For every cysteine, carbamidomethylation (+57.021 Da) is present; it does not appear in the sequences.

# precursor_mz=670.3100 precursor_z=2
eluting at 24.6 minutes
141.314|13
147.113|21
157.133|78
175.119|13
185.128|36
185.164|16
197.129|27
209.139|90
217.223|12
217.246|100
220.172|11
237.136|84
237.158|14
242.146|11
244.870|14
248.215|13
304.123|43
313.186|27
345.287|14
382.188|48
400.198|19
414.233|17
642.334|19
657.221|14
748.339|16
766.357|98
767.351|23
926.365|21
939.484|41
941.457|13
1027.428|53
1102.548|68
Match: ALQTCPSCFQK
Certainty: 99%
Mods: only the fixed ones
Molecular formula: C56H90N16O18S2
Explained intensity: 32%
Backbone bonds with an ion: 5 of 10
Neutral mass: 1338.605 Da
Fragment ions:
141.314|13 none
147.113|21 y(1)
157.133|78 a(2)
175.119|13 none
185.128|36 b(2)
185.164|16 none
197.129|27 none
209.139|90 none
217.223|12 none
217.246|100 none
220.172|11 none
237.136|84 none
237.158|14 none
242.146|11 none
244.870|14 none
248.215|13 none
304.123|43 none
313.186|27 b(3)
345.287|14 none
382.188|48 none
400.198|19 none
414.233|17 b(4)
642.334|19 none
657.221|14 none
748.339|16 y(6)-H2O
766.357|98 y(6)
767.351|23 none
926.365|21 none
939.484|41 none
941.457|13 none
1027.428|53 y(8)
1102.548|68 none

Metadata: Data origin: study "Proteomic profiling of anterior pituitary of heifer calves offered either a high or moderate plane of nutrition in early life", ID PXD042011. This one is from Bos taurus. Frozen pituitary tissue was bead-homogenised and the protein extracted, then digested with the PreOmics iST kit. Label-free LC-MS/MS used an M-Class UPLC coupled to a Q Exactive HF-X in random order. Proteins were quantified with MaxQuant. Experimental condition: material: anterior pituitary; time: 21 weeks of age. Cleaved with trypsin. Dissociation method: HCD.